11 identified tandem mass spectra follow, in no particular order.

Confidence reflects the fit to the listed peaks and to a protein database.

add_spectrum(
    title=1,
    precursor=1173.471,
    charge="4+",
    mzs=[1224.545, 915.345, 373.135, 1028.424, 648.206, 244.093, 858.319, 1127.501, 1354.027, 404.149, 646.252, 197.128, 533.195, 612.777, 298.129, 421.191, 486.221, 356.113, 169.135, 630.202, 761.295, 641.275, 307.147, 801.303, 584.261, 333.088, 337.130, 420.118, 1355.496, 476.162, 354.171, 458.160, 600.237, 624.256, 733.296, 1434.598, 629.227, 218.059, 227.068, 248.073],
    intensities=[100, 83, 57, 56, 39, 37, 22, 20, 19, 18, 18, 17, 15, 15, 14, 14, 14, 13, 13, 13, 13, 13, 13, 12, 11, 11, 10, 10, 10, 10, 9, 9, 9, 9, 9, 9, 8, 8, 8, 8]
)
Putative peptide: NEELC(cam)PLSC(cam)PPHSHYEEC(cam)SYGC(cam)PMSC(cam)GDLPVLGGC(cam)GYNC(cam)K, 0.90
Formula: C193H288N54O67S8
Monoisotopic mass: 4689.8555 Da
Backbone bonds with an ion: 16 of 39
Labelled peaks: 307.147 is y2 | 421.191 is y3 | 584.261 is y4 | 641.275 is y5 | 801.303 is y6 | 858.319 is y7 | 915.345 is y8 | 1028.424 is y9 | 1127.501 is y10 | 1224.545 is y11 | 612.777 is y11 2+ | 244.093 is b2 | 373.135 is b3 | 486.221 is b4 | 646.252 is b5 | 1434.598 is b12 | 1354.027 is b22 2+ | 624.256 is y5-NH3 | 227.068 is b2-NH3 | 356.113 is b3-NH3 | 629.227 is b5-NH3 | 169.135 is int PV-CO | 197.128 is int PV | 218.059 is int GC(cam) | 248.073 is int SC(cam) | 333.088 is int C(cam)GD | 420.118 is int SC(cam)GD | 476.162 is int C(cam)PMS

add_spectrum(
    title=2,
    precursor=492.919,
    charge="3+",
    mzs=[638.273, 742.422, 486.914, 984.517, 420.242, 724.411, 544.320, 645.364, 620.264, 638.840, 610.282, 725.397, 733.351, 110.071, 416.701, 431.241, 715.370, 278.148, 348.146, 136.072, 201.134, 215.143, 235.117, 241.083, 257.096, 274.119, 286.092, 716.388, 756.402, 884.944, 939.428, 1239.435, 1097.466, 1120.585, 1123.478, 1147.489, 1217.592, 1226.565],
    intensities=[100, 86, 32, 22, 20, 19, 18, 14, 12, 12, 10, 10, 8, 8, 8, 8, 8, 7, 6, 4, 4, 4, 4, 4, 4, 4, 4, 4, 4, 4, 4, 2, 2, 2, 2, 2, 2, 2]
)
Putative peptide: HPMASGGPPTLQQR, 0.90
Formula: C62H101N21O19S
Monoisotopic mass: 1475.7303 Da
Backbone bonds with an ion: 6 of 13
Labelled peaks: 431.241 is y3 | 544.320 is y4 | 645.364 is y5 | 742.422 is y6 | 420.242 is y7 2+ | 235.117 is b2 | 638.273 is b7 | 724.411 is y6-H2O | 725.397 is y6-NH3 | 348.146 is b3-H2O | 620.264 is b7-H2O | 486.914 is precursor-H2O 3+ | 110.071 is imm. H

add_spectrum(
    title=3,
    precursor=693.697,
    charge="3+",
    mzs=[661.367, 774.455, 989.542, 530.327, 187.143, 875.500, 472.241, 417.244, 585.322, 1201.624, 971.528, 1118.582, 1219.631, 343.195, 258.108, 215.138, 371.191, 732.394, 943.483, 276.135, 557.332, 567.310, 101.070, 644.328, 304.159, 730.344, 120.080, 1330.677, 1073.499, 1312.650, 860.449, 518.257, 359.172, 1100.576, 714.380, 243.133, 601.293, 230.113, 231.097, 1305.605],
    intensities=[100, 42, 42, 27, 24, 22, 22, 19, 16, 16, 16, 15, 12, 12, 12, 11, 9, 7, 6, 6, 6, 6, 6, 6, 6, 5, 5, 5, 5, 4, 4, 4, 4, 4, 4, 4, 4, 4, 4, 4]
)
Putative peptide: TLQEIFQTENTIMLLER, 0.99
Formula: C91H151N23O30S
Monoisotopic mass: 2078.0718 Da
Backbone bonds with an ion: 14 of 16
Labelled peaks: 304.159 is y2 | 417.244 is y3 | 530.327 is y4 | 661.367 is y5 | 774.455 is y6 | 875.500 is y7 | 989.542 is y8 | 1118.582 is y9 | 1219.631 is y10 | 215.138 is b2 | 343.195 is b3 | 472.241 is b4 | 585.322 is b5 | 732.394 is b6 | 860.449 is b7 | 971.528 is y8-H2O | 1100.576 is y9-H2O | 1201.624 is y10-H2O | 1330.677 is y11-NH3 | 567.310 is b5-H2O | 714.380 is b6-H2O | 943.483 is b8-H2O | 187.143 is a2 | 230.113 is int QT | 231.097 is int TE | 243.133 is int EI | 258.108 is int QE | 276.135 is int FQ | 371.191 is int LQE | 518.257 is int QEIF | 101.070 is imm. Q | 120.080 is imm. F

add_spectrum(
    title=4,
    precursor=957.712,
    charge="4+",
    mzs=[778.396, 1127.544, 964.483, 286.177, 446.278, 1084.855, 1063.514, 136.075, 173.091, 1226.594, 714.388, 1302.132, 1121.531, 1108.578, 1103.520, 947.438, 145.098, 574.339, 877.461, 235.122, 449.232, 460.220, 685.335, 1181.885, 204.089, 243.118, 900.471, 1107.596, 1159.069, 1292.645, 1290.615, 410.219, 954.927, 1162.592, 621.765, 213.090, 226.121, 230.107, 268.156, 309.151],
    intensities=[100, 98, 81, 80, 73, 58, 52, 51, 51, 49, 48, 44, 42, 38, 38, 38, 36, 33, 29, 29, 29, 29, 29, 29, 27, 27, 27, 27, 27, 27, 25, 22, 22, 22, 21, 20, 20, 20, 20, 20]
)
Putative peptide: TAIYQPQPHPQPAPYGHC(cam)VTDSGVVYSVGM(ox)QWLK, 0.90
Formula: C173H255N45O50S2
Monoisotopic mass: 3826.8236 Da
Backbone bonds with an ion: 9 of 33
Labelled peaks: 446.278 is y3 | 574.339 is y4 | 778.396 is y6 | 877.461 is y7 | 964.483 is y8 | 1127.544 is y9 | 173.091 is b2 | 286.177 is b3 | 449.232 is b4 | 1226.594 is y22-H2O 2+ | 1063.514 is b19-NH3 2+ | 145.098 is a2 | 136.075 is imm. Y

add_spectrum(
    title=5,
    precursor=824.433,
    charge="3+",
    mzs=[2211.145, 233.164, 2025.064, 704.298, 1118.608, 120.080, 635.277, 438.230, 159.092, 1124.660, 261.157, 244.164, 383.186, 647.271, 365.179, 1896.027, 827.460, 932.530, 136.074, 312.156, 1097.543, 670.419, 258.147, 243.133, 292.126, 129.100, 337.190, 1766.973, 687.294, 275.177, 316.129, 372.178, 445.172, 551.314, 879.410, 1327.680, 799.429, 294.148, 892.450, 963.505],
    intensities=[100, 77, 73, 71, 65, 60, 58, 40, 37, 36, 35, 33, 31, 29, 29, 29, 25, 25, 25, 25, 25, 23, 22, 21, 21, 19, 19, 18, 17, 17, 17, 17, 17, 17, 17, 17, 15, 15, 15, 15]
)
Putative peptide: FLWEELELVREEVTFIYQK, 0.99
Formula: C118H175N25O33
Monoisotopic mass: 2470.2784 Da
Backbone bonds with an ion: 9 of 18
Labelled peaks: 275.177 is y2 | 438.230 is y3 | 551.314 is y4 | 799.429 is y6 | 827.460 is y13 2+ | 1766.973 is y14 | 1896.027 is y15 | 2025.064 is y16 | 2211.145 is y17 | 261.157 is b2 | 258.147 is y2-NH3 | 1097.543 is y17-NH3 2+ | 233.164 is a2 | 243.133 is int EL | 316.129 is int WE | 372.178 is int EEL | 445.172 is int WEE | 120.080 is imm. F | 136.074 is imm. Y | 159.092 is imm. W

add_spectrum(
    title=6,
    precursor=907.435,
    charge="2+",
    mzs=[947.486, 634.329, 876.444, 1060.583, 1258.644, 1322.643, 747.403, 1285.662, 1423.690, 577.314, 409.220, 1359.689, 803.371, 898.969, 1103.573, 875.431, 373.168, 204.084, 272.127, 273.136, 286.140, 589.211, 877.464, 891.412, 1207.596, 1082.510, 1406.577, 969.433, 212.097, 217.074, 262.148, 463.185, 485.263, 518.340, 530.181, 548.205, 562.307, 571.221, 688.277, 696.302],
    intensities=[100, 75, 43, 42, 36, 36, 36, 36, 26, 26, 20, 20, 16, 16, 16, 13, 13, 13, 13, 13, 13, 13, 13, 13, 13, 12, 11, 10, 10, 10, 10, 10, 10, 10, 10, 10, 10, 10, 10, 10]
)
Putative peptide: STTTTDM(ox)IAELGPAFSR, 0.99
Formula: C76H124N20O29S
Monoisotopic mass: 1812.8564 Da
Backbone bonds with an ion: 11 of 16
Labelled peaks: 262.148 is y2 | 409.220 is y3 | 577.314 is y5 | 634.329 is y6 | 747.403 is y7 | 876.444 is y8 | 947.486 is y9 | 1060.583 is y10 | 1207.596 is y11 | 1322.643 is y12 | 1423.690 is y13 | 1258.644 is y12-CH4SO | 1359.689 is y13-CH4SO | 272.127 is b3-H2O | 373.168 is b4-H2O | 803.371 is b8-CH4SO | 875.431 is precursor-CH4SO 2+

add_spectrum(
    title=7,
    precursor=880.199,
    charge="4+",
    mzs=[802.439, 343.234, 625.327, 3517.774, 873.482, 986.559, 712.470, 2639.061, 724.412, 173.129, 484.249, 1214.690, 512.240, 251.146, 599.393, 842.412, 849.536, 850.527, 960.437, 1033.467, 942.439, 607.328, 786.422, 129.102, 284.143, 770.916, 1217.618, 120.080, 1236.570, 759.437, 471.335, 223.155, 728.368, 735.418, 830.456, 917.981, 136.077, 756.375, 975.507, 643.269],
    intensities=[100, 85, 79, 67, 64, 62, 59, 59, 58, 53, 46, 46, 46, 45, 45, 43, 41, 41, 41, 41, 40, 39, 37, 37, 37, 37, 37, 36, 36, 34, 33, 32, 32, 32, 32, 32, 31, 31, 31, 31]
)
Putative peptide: SLSSHLVTTDKDGNIDYMSTFQDLHIQKPVK, 0.90
Formula: C154H245N41O51S
Monoisotopic mass: 3516.7559 Da
Backbone bonds with an ion: 12 of 30
Labelled peaks: 343.234 is y3 | 471.335 is y4 | 599.393 is y5 | 712.470 is y6 | 849.536 is y7 | 770.916 is y13 2+ | 917.981 is y15 2+ | 975.507 is y16 2+ | 512.240 is b5 | 625.327 is b6 | 724.412 is b7 | 728.368 is b14 2+ | 842.412 is b16 2+ | 129.102 is y1-H2O | 607.328 is b6-H2O | 173.129 is a2 | 484.249 is a5 | 3517.774 is precursor | 120.080 is imm. F | 136.077 is imm. Y

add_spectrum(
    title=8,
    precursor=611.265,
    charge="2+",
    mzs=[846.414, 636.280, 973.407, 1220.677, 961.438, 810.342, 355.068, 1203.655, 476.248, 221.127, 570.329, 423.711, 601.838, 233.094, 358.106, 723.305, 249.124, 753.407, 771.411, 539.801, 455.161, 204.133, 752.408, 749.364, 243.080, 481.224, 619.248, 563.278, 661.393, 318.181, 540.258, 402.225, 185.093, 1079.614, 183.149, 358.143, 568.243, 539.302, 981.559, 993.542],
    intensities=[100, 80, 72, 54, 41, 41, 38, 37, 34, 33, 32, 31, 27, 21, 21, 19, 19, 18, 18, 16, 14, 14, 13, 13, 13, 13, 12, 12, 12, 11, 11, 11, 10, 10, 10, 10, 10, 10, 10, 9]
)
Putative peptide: EMDPIC(cam)GTNGK, 0.99
Formula: C48H80N14O19S2
Monoisotopic mass: 1220.5166 Da
Backbone bonds with an ion: 7 of 10
Labelled peaks: 204.133 is y2 | 318.181 is y3 | 476.248 is y5 | 636.280 is y6 | 749.364 is y7 | 846.414 is y8 | 423.711 is y8 2+ | 961.438 is y9 | 481.224 is y9 2+ | 619.248 is y6-NH3 | 243.080 is b2-H2O | 358.106 is b3-H2O | 455.161 is b4-H2O | 568.243 is b5-H2O | 233.094 is a2

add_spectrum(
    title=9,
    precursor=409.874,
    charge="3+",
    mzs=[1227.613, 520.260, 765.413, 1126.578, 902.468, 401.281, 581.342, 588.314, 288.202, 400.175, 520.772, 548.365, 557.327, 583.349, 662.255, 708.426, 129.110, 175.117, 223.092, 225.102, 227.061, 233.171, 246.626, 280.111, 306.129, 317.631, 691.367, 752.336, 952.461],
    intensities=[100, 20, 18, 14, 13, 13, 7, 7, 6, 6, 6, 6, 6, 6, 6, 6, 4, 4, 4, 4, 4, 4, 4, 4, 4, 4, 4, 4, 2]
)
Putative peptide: TSHHGC(cam)FLLR, 0.99
Formula: C53H82N18O14S
Monoisotopic mass: 1226.5979 Da
Backbone bonds with an ion: 8 of 9
Labelled peaks: 175.117 is y1 | 288.202 is y2 | 401.281 is y3 | 548.365 is y4 | 765.413 is y6 | 902.468 is y7 | 520.260 is y8 2+ | 1126.578 is y9 | 691.367 is y5-NH3 | 662.255 is b6-H2O

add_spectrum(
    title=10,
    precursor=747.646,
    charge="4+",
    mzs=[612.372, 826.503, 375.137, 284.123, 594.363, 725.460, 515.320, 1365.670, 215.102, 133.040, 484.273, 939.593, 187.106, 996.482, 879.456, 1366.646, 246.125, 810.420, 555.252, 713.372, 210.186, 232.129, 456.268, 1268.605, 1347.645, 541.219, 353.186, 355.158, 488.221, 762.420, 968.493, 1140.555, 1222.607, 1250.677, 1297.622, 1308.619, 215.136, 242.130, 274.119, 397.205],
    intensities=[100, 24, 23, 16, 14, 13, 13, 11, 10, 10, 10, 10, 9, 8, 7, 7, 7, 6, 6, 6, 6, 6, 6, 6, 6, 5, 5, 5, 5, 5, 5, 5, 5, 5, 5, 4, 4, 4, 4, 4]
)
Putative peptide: DVC(cam)LPEQADLRWPGASGPVLTLPPGTLK, 0.90
Formula: C134H215N35O40S
Monoisotopic mass: 2986.5586 Da
Backbone bonds with an ion: 9 of 27
Labelled peaks: 515.320 is y5 | 612.372 is y6 | 725.460 is y7 | 826.503 is y8 | 939.593 is y9 | 1250.677 is y24 2+ | 215.102 is b2 | 375.137 is b3 | 488.221 is b4 | 1297.622 is b11 | 594.363 is y6-H2O | 187.106 is a2

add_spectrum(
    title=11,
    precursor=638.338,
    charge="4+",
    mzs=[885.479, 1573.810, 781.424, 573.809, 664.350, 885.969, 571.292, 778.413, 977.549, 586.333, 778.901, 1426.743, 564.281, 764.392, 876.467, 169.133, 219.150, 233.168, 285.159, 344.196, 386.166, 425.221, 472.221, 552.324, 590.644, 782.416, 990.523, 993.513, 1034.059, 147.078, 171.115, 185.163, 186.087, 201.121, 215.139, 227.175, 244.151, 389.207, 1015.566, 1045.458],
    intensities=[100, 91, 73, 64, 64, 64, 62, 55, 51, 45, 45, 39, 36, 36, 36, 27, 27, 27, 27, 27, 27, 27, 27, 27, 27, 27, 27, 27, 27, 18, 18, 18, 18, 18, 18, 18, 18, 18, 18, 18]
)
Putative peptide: VANAQSPLPVFVYTRPVFSGASSR, 0.90
Formula: C116H180N32O33
Monoisotopic mass: 2549.3391 Da
Backbone bonds with an ion: 9 of 23
Labelled peaks: 564.281 is y6 | 664.350 is y12 2+ | 1426.743 is y13 | 1573.810 is y14 | 885.479 is y16 2+ | 590.644 is y16 3+ | 990.523 is y18 2+ | 1034.059 is y19 2+ | 171.115 is b2 | 285.159 is b3 | 571.292 is b6 | 781.424 is b8 | 977.549 is b10 | 573.809 is y11-H2O 2+ | 778.413 is y14-H2O 2+ | 778.901 is y14-NH3 2+ | 876.467 is y16-H2O 2+ | 764.392 is b8-NH3 | 186.087 is int AN

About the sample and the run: Taxonomy: Sus scrofa domesticus. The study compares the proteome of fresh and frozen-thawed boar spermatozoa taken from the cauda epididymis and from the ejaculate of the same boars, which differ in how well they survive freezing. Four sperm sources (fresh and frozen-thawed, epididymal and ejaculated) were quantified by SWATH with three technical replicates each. Sample conditions: material: spermatozoa. Proteins were digested with trypsin. The mass spectrometer was TripleTOF 5600.